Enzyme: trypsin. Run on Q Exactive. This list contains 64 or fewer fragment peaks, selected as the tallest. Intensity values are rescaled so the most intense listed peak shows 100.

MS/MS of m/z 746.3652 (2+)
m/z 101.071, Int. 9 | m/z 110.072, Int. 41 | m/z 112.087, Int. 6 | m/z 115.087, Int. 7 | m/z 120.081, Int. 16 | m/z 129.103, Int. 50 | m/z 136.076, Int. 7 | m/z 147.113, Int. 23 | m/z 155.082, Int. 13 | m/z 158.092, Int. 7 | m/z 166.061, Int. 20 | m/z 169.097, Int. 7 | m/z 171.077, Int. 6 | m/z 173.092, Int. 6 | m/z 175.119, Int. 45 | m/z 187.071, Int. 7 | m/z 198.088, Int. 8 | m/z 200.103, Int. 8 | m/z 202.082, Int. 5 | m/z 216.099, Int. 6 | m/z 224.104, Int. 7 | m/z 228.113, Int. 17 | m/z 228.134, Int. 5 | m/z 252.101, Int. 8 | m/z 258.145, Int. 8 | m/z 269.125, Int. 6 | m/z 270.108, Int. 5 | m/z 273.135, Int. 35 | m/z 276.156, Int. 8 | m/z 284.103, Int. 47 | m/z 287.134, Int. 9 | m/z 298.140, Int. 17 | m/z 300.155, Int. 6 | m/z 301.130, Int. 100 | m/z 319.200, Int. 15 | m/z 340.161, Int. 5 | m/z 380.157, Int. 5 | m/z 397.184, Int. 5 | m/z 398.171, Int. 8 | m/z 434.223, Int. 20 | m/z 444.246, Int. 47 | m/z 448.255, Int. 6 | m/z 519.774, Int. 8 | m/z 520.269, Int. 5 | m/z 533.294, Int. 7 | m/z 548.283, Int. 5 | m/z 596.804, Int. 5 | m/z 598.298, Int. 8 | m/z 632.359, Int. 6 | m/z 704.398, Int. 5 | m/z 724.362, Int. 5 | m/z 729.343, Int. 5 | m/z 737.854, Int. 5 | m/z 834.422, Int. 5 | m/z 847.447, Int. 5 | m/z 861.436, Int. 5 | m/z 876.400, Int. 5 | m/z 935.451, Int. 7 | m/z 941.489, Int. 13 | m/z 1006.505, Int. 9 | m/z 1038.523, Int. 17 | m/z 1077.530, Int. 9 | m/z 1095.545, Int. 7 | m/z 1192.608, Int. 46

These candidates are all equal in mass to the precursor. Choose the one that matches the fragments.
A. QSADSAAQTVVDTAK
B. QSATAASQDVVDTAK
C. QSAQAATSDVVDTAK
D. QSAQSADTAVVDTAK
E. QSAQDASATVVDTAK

The answer is C, QSAQAATSDVVDTAK. b and y ions matched: 7 for A, 7 for B, 11 for C, 8 for D and 8 for E.

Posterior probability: 99%
Assigned peaks: 101.071 [a_1] | 129.103 [y_1-H2O] | 147.113 [y_1] | 198.088 [b_2-H2O] | 216.099 [b_2] | 269.125 [b_3-H2O] | 270.108 [b_3-NH3] | 287.134 [b_3] | 319.200 [y_3] | 397.184 [b_4-H2O] | 398.171 [b_4-NH3] | 434.223 [y_4] | 533.294 [y_5] | 632.359 [y_6] | 737.854 [precursor-NH3++] | 834.422 [y_8] | 935.451 [y_9] | 1006.505 [y_10] | 1077.530 [y_11]